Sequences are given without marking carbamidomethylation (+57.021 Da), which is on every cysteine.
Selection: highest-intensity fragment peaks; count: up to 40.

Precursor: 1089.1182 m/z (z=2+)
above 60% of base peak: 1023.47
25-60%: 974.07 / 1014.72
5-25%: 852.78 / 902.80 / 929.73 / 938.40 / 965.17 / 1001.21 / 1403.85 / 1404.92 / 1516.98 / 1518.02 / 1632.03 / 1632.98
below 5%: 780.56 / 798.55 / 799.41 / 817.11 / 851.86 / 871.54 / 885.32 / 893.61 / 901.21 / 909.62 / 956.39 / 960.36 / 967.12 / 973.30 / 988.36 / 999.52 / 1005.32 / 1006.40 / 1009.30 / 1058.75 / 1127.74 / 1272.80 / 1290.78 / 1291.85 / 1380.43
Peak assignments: b7 (798.55); b9 (999.52); b10 (1127.74); b11 (1290.78); b12 (1403.85); b13 (1516.98); b14 (1632.03); b17(2+) (938.40); b19(2+) (1023.47); b7-H2O (780.56); b11-H2O (1272.80); b16(2+) or y17-H2O(2+) (902.80); b11 M+1 (1291.85); b12 M+1 (1404.92); b13 M+1 (1518.02); b14 M+1 (1632.98)
Potential peptides:
- VKKNTKVSNKYIIDATAAVN | almost certain, 99%
Chemical formula: C96H165N27O30
Calculated mass: 2176.2216 Da
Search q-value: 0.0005
Organism: Schizosaccharomyces pombe
Order not fixed by the main ion series: V1-V7, S8-N9, A15-A17, A18-V19

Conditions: Organism of origin: Schizosaccharomyces pombe OY26. Digest: Asp-N. MS2 spectra: CID, acquired on LTQ Orbitrap Elite. Low-resolution MS/MS; allow 0.5 m/z on fragment masses.